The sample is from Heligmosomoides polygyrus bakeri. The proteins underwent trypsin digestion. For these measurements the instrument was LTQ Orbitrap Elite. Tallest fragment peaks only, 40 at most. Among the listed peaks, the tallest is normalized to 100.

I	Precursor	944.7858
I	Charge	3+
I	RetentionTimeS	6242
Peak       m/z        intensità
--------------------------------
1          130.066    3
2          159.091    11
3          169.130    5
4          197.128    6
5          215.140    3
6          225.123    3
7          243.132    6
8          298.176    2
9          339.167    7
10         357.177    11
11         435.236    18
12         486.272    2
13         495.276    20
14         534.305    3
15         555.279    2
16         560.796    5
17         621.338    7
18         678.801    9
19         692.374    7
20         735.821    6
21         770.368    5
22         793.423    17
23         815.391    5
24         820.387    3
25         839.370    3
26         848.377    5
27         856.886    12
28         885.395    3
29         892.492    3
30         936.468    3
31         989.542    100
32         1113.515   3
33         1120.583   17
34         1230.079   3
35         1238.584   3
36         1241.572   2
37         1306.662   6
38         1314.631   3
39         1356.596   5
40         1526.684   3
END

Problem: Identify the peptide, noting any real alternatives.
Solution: {"ELNPTSQGGTQQNGNWMPVTASVPYR": "99%"}

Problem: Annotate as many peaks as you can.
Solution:
- 989.54: y9
- 495.28: y9(2+)
- 435.24: y3
- 1120.58: y10
- 793.42: y7
- 357.18: b3
- 159.09: imm(W)
- 621.34: y5
- 692.37: y6
- 339.17: b3-H2O
- 197.13: internal PV
- 1306.66: y11
- 243.13: b2
- 770.37: b7
- 560.80: y10(2+)
- 892.49: y8
- 1238.58: y23(2+)
- 534.31: y4
- 215.14: a2
- 1526.68: b15
- 225.12: b2-H2O
- 1230.08: y23-NH3(2+)
- 1113.52: b11
- 555.28: b5
- 1241.57: b12
- 486.27: y9-H2O(2+)
- 298.18: internal PVT

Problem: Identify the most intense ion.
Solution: Peak at m/z 989.542, assigned y9: the last 9 residues (PVTASVPYR), charge 1+.